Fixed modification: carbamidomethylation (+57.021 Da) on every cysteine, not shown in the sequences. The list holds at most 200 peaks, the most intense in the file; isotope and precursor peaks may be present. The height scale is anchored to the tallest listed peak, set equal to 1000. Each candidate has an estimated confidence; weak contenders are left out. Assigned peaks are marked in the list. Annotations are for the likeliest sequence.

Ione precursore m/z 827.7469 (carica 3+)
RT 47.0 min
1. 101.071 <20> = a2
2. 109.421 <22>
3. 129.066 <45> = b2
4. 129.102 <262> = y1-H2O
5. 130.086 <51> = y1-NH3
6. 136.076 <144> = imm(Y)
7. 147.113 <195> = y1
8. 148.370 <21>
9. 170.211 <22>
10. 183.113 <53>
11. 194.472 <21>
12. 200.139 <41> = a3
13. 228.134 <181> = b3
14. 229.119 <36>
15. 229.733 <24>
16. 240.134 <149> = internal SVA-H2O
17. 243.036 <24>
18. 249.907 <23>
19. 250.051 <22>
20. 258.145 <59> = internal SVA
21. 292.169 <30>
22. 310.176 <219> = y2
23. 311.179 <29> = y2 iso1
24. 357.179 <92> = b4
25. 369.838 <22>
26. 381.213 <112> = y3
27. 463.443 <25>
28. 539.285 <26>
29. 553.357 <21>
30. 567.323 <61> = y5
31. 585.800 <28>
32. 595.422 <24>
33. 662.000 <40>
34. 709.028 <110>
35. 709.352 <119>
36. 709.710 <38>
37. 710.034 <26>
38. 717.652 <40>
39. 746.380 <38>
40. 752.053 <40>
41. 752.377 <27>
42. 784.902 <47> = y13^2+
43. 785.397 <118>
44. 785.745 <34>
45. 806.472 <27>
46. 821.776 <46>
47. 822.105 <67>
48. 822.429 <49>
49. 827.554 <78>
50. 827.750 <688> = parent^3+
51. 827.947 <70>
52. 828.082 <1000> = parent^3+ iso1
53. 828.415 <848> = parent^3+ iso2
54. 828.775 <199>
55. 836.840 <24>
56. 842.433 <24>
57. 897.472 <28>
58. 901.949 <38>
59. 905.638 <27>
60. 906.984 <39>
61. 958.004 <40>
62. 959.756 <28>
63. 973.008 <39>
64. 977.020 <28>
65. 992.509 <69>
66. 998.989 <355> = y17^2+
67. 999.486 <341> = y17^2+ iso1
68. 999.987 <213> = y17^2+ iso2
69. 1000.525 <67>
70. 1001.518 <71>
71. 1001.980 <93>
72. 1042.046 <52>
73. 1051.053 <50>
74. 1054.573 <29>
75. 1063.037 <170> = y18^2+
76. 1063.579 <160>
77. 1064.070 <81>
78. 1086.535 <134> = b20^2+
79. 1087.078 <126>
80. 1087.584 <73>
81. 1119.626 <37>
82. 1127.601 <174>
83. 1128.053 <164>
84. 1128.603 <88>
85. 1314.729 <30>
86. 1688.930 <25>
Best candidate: GAVEKGEELSCEERNLLSVAYK - high, 90%
Molecular formula: C105H173N29O38S | Calculated monoisotopic mass: 2480.2217 Da | Mass error: -1.1 ppm | Measured neutral mass: 2480.219 Da | Residues the ladder does not order: G1-A2, G6-L9, S10-L17, S18-V19

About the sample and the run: The analysed material came from Homo sapiens. Proteolysis: trypsin. Frag. method: HCD.